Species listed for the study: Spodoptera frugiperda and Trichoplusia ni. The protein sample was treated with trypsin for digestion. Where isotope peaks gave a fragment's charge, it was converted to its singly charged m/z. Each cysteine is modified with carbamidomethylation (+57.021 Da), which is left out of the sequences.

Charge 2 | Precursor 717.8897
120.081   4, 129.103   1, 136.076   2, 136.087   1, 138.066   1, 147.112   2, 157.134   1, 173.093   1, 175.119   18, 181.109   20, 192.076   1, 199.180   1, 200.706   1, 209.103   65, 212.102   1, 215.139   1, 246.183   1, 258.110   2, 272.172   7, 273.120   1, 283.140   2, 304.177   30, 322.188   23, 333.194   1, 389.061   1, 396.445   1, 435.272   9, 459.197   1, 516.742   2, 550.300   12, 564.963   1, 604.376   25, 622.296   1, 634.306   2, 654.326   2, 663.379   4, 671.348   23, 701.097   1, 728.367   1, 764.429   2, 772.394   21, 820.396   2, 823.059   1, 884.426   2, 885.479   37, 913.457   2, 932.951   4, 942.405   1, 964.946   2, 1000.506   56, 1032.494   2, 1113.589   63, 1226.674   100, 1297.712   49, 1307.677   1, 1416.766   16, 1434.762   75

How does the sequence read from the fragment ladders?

The uncharged mass of the precursor at m/z 717.8897 (2+) is 1433.765 Da.

From a start of water plus a proton (19.018), the y ions read from the C-terminal end:
y1 175.119: +156.101 = R
y 671.348: +496.229 = an unassigned stretch
y 772.394: +101.046 = T
y 885.479: +113.085 = L/I
y 1000.506: +115.027 = D
y 1113.589: +113.083 = L/I
y 1226.674: +113.085 = L/I
y 1297.712: +71.038 = A
Final y -> MH+: 137.06 = H

b series, reading in from the N-terminus, initial value a proton (1.007):
b2 209.103: +208.096 = a gap consistent with A + H
b3 322.188: +113.085 = L/I
b4 435.272: +113.084 = L/I
b5 550.300: +115.028 = D
b6 663.379: +113.079 = L/I
b7 764.429: +101.050 = T

From these steps alone: HALLDLT[496.229]R. Read L as L or I.

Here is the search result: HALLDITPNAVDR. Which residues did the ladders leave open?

The gap of 496.229 is PNAVD, calculated 496.228.
The peptide's calculated mass is 1433.763 Da.

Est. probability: 0.99
Marked peaks: 175.119 = y1, 181.109 = a2, 209.103 = b2, 212.102 = PN internal, 215.139 = IT internal, 273.120 = y2-17, 283.140 = PNA internal, 304.177 = b3-18, 322.188 = b3, 435.272 = b4, 550.300 = b5, 654.326 = y6-17, 663.379 = b6, 671.348 = y6, 764.429 = b7, 772.394 = y7, 885.479 = y8, 1000.506 = y9, 1113.589 = y10, 1226.674 = y11, 1297.712 = y12, 1434.762 = p